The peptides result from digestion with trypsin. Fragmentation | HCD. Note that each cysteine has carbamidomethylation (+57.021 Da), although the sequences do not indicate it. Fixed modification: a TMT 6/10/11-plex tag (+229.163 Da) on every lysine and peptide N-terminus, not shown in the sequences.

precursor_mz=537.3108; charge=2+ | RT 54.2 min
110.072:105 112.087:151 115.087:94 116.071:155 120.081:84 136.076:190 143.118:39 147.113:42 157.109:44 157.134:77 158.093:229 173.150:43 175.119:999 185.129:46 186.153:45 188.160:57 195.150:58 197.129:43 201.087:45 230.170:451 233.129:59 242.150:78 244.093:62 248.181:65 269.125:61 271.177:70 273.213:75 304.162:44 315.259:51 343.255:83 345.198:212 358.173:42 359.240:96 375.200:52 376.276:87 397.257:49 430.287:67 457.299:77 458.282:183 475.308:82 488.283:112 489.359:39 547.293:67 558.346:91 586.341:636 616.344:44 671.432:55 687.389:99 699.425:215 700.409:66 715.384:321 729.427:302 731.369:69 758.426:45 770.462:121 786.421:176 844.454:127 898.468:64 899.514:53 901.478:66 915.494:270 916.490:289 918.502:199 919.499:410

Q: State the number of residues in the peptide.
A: Residue count: 7.

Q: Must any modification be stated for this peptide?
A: Negative.

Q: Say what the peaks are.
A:
175.119	y1 +R
359.240	y3 +AL
488.283	y4 +E
731.369	y6 +NE
343.255	b1 +L
457.299	b2 +N
586.341	b3 +E
715.384	b4 +E
786.421	b5 +A
157.109	y1-H2O
158.093	y1-NH3
271.177	y2-NH3
315.259	a1
558.346	a3
687.389	a4
758.426	a5
112.087	R-NH3 immonium
230.170	tag ion

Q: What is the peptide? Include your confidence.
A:
1) LNEEALR - 0.98

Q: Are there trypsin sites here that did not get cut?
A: Count: 0.

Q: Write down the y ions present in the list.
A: y1, y3, y4 and y6.

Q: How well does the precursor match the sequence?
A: Theoretical m/z = 537.3113, thus error = -0.9 ppm.